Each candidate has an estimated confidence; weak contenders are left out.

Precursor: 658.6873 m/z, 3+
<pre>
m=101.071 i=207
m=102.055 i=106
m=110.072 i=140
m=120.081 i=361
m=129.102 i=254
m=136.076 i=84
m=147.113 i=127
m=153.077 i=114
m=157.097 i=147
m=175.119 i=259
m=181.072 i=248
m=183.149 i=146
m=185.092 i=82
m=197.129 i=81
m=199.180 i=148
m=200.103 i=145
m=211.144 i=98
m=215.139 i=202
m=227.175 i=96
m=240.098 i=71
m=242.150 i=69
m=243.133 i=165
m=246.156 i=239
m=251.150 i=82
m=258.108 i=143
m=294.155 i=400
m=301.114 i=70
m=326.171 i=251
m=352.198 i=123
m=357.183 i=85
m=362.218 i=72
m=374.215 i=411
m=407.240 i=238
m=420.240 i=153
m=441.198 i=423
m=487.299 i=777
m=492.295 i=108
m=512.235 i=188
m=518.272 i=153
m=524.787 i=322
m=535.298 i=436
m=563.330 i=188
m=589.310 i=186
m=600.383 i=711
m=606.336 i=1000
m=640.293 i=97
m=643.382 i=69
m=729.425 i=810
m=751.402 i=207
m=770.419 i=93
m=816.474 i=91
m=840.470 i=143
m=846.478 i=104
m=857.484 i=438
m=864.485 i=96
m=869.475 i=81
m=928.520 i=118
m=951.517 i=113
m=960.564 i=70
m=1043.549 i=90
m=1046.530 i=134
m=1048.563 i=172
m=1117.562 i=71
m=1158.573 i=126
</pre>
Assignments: {"101.071": "immonium Q", "102.055": "immonium E", "110.072": "immonium H", "153.077": "a(1)", "175.119": "y(1)", "181.072": "b(1)", "183.149": "internal PL-CO", "199.180": "internal LL-CO", "200.103": "internal QA", "211.144": "internal PL", "215.139": "internal EI-CO", "227.175": "internal LL", "240.098": "internal QE-H2O", "242.150": "internal LQ", "243.133": "internal EI", "246.156": "y(2)", "258.108": "internal QE", "294.155": "b(2)", "326.171": "internal PLD", "352.198": "b(6) 2+", "374.215": "y(3)", "407.240": "b(3)", "420.240": "y(7)-H2O 2+", "441.198": "internal PLDD", "487.299": "y(4)", "512.235": "internal PLDDA", "518.272": "b(4)-NH3", "535.298": "b(4)", "589.310": "b(5)-NH3", "600.383": "y(5)", "606.336": "b(5)", "640.293": "internal PLDDAQ", "729.425": "y(6)", "816.474": "b(7)", "857.484": "y(7)", "928.520": "y(8)", "1043.549": "y(9)", "1046.530": "b(9)", "1117.562": "b(10)", "1158.573": "y(10)"}
Peptide call: [Carbamyl]-HLLQAPLDDAQEILQAR
Assignment confidence: 99%
Next best: none
Theoretical neutral mass: 1973.0330 Da
Species: Homo sapiens
Order taken from the database: none

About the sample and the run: This sample is of Homo sapiens origin. The sample: material: cell line; strain: SNU119. Digestion of the proteins employed trypsin. Fragmentation was done with HCD.